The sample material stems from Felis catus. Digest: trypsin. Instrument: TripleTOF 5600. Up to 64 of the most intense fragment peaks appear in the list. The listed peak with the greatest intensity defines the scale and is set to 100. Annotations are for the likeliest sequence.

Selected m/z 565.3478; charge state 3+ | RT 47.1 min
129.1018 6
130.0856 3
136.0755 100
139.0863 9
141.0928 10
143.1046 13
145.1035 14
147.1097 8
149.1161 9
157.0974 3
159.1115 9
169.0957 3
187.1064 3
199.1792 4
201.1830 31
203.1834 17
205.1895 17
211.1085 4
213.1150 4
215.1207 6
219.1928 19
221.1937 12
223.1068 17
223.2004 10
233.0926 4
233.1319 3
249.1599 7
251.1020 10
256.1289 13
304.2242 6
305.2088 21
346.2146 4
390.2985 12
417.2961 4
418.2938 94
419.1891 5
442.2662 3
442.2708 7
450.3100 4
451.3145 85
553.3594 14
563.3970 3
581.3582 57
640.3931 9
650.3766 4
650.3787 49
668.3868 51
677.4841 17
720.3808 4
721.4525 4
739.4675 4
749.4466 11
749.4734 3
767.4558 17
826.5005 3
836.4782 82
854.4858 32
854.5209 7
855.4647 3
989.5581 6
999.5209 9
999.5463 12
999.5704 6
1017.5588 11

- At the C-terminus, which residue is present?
  Lysine (K).

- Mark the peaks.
  451.31 -> y1 +K(+304.21); 677.48 -> y3 +LL; 418.29 -> b1 +(+304.21)-L; 581.36 -> b2 +Y; 668.39 -> b3 +S; 767.46 -> b4 +V; 854.49 -> b5 +S; 1017.56 -> b6 +Y; 650.38 -> b3-H2O; 749.45 -> b4-H2O; 836.48 -> b5-H2O; 999.55 -> b6-H2O; 390.30 -> a1; 553.36 -> a2; 640.39 -> a3; 989.56 -> a6; 159.11 -> int(SV-CO); 169.10 -> int(SV-H2O); 187.11 -> int(SV); 223.11 -> int(YS-CO); 233.09 -> int(YS-H2O); 251.10 -> int(YS); 136.08 -> imm(Y); 305.21 -> tag ion

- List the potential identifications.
  1) (+304.21)-LYSVSYLLK(+304.21): 0.99

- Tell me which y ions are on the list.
  y1 and y3.